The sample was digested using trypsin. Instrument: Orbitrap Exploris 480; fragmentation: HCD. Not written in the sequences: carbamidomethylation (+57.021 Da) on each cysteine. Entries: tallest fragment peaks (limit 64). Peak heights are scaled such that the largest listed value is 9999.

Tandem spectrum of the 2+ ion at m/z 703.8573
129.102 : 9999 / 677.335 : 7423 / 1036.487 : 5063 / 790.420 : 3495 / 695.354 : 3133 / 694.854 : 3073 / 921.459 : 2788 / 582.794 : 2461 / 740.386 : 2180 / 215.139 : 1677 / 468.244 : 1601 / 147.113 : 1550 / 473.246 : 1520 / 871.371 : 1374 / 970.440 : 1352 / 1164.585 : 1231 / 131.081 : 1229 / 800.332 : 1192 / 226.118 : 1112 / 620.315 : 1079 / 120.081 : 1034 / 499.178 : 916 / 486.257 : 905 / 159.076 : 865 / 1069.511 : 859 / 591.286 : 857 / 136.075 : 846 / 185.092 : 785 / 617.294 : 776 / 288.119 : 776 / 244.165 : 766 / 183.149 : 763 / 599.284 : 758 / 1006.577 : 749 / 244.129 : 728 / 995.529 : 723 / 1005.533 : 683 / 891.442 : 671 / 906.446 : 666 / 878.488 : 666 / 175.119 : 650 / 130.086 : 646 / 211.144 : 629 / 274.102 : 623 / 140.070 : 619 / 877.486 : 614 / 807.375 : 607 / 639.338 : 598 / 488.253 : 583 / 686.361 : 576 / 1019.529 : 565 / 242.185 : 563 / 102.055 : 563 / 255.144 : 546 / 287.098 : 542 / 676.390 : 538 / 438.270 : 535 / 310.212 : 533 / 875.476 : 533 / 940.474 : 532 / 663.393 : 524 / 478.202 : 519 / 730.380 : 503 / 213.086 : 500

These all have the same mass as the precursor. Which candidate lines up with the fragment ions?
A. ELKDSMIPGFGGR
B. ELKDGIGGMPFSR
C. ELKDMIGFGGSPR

ELKDMIGFGGSPR, listed as C. Matched b and y ion counts: 7 for A, 7 for B and 13 for C.

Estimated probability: 0.99
Fragment ions:
ion	m/z
a1	102.055
imm. F	120.081
y1	175.119
internal-SP	185.092
a2	215.139
internal-LK	242.185
internal-KD	244.129
y2-NH3	255.144
b4-H2O	468.244
y5	473.246
b4	486.257
internal-LKDM	488.253
y11++	582.794
b5-H2O	599.284
b5	617.294
y6	620.315
y12++	639.338
y7	677.335
p-H2O++	694.854
p-H2O++ iso1	695.354
b6	730.380
y8	790.420
y9	921.459
y10	1036.487
y11	1164.585
Probable co-eluting peptide: GAPIVVAGGYGM[Oxidation]GSR, 2+, precursor 704.35. Ions: b3 226.118, b5 438.270, y8 800.332, y9 871.371, y10 970.440, y11 1069.511